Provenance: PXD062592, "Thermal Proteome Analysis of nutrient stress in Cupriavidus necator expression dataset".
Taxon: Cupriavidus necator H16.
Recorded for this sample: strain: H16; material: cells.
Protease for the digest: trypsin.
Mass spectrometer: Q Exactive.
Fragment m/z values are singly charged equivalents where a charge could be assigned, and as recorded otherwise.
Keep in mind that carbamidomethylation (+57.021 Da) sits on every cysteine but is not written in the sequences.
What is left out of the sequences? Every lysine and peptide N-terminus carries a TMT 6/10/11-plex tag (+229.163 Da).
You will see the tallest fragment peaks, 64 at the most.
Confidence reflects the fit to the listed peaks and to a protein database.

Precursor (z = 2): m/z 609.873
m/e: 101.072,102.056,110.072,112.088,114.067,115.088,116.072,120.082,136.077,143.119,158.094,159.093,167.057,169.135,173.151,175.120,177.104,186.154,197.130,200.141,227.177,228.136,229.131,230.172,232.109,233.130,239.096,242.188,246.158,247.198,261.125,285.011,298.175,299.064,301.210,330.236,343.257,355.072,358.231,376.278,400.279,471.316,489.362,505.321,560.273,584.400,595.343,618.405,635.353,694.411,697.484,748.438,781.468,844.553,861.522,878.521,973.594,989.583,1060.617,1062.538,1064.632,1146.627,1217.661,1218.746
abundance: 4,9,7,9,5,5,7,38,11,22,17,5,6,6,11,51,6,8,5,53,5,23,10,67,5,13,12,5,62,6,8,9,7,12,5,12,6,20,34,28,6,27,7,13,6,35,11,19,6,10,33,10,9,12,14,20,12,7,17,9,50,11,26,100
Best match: QILLFEAR, 99%
Modified residues: only the fixed ones
Chemical formula: C54[13C]4H96N13[15N]O14
Explained intensity: 51%
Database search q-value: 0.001
From protein: Transcription termination/antitermination protein NusA (nusA, Q0K9B8)
Measured neutral mass: 1217.731 Da
Peaks accounted for: {"imm(Q)": 101.072, "imm(E)": 102.056, "imm(R-NH3)": 112.088, "imm(F)": 120.082, "y1-NH3": 158.094, "y1": 175.120, "y2-NH3": 229.131, "tag ion": 230.172, "y2": 246.158, "a1": 330.236, "b1": 358.231, "b2": 471.316, "b3": 584.400, "y5": 635.353, "b4": 697.484, "y6": 748.438, "b5": 844.553, "y7": 861.522, "b6": 973.594, "precursor": 1218.746}